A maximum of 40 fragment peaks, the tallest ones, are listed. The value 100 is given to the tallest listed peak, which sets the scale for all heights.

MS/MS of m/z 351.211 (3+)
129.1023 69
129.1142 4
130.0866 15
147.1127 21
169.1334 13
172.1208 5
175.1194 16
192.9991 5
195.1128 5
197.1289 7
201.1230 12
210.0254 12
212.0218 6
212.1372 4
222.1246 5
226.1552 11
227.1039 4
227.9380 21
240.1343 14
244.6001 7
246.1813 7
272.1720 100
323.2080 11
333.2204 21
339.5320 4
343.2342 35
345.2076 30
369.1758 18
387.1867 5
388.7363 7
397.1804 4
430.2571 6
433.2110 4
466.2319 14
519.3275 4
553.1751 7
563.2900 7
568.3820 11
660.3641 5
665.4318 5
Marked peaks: 129.1023 is y1-H2O+, 343.2342 is y3+, 345.2076 is prec-H2O+++, 147.1127 is y1+, 333.2204 is y6++, 369.1758 is b3-H2O+, 130.0866 is y1-NH3+, 466.2319 is b4-H2O+, 240.1343 is b2-H2O+, 568.3820 is y5+, 323.2080 is int. PPK, 246.1813 is y2+, 388.7363 is y7-H2O++, 387.1867 is b3+, 665.4318 is y6+, 172.1208 is y3++, 519.3275 is int. PPKPV
Interpretation: EKEPPKPVK (very high, 99%)
Calculated mass: 1050.6073 Da
Matched intensity: 52%
Bonds covered: 5 of 8
Species: Mus musculus
Observed mass: 1050.611 Da

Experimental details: Species listed for the study: Mus musculus and Heterocephalus glaber. Sample conditions: extract: in-gel tryptic digest. The digest was prepared with trypsin. The fragmentation method was HCD, and the measurements were made on Orbitrap Exploris 480.